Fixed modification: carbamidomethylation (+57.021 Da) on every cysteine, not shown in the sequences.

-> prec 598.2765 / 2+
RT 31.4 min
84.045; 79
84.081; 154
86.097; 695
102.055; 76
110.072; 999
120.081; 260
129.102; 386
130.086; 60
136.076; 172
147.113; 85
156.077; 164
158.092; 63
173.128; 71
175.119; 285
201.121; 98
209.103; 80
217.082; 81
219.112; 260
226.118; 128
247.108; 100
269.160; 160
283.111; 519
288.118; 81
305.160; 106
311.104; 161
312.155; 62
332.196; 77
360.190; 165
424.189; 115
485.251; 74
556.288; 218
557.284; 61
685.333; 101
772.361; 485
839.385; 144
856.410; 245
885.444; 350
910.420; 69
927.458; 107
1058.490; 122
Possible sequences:
  M[+15.9949]YLSEAYFR	99%
Precursor mass error: +0.4 ppm
Share of listed intensity explained: 56%
Bonds covered: 6 of 8
Taxon: Homo sapiens
Measured neutral mass: 1194.538 Da
Labelled peaks: immonium L/I (86.10), a2 (283.11), y6 (772.36), y7 (885.44), y1 (175.12), immonium F (120.08), y4 (556.29), immonium Y (136.08), b3-CH4SO (360.19), b2 (311.10), b3 (424.19), y2-NH3 (305.16), y5 (685.33), b2-CH4SO (247.11), LS internal (201.12), SEA internal (288.12), SE internal (217.08), immonium E-H2O (84.05), immonium E (102.06), y3 (485.25), LS-CO internal (173.13), y1-NH3 (158.09)

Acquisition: Sample from Homo sapiens. Sample details: material: lung tissue; clinical group: lung squamous cell carcinoma tumor; method: label-free LC-MS/MS, Q Exactive, basic reversed-phase fractionation; fraction: bRPLC fraction 12. The fragmentation method was HCD.